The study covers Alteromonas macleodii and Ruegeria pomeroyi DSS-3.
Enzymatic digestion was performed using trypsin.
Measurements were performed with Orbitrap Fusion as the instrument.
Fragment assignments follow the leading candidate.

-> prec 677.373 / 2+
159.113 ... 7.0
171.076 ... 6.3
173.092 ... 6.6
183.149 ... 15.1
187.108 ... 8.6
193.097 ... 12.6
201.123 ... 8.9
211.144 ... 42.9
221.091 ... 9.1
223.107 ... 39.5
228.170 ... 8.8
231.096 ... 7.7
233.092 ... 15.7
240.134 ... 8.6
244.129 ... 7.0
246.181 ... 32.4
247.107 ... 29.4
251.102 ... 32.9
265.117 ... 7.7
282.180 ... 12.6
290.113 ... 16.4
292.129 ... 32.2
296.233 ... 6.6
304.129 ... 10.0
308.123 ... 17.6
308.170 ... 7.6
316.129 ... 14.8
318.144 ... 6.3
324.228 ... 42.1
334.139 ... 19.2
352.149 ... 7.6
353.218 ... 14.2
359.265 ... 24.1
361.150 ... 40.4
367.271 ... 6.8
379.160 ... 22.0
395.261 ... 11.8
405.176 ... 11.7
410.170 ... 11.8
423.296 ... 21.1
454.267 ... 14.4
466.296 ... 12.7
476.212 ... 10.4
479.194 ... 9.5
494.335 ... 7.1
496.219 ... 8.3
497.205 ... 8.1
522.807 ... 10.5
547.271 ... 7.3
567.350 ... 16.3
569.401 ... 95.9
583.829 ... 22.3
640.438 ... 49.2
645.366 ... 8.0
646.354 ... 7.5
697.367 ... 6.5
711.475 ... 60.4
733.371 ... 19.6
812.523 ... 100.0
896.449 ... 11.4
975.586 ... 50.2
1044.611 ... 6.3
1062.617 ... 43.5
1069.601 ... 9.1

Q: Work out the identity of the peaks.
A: 246.181 is y2, 359.265 is y3, 569.401 is y5, 640.438 is y6, 711.475 is y7, 812.523 is y8, 975.586 is y9, 1062.617 is y10, 292.129 is b3, 379.160 is b4, 228.170 is y2-H2O, 1044.611 is y10-H2O, 522.807 is y10-H2O^2+, 361.150 is b4-H2O, 173.092 is internal TA, 183.149 is internal PL-CO, 193.097 is internal GY-CO, 211.144 is internal PL, 221.091 is internal GY, 223.107 is internal YS-CO, 233.092 is internal YS-H2O, 240.134 is internal AAP, 244.129 is internal TAA, 247.107 is internal YT-H2O, 251.102 is internal YS, 265.117 is internal YT, 282.180 is internal APL, 290.113 is internal GYS-H2O, 308.123 is internal GYS, 324.228 is internal PLI, 334.139 is internal SYT-H2O, 352.149 is internal SYT, 353.218 is internal AAPL, 423.296 is internal PLIV

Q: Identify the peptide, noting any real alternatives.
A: AGYSYTAAPLIVK
Estimated confidence: confident
Lower-ranked matches: none close

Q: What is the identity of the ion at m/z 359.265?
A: For m/z 359.265, the assignment is y3: the last 3 residues (IVK), charge 1+.

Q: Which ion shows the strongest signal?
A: Ion: y8. m/z: 812.523. Corresponds to the last 8 residues (TAAPLIVK), charge 1+.

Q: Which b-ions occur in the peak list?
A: b3 and b4.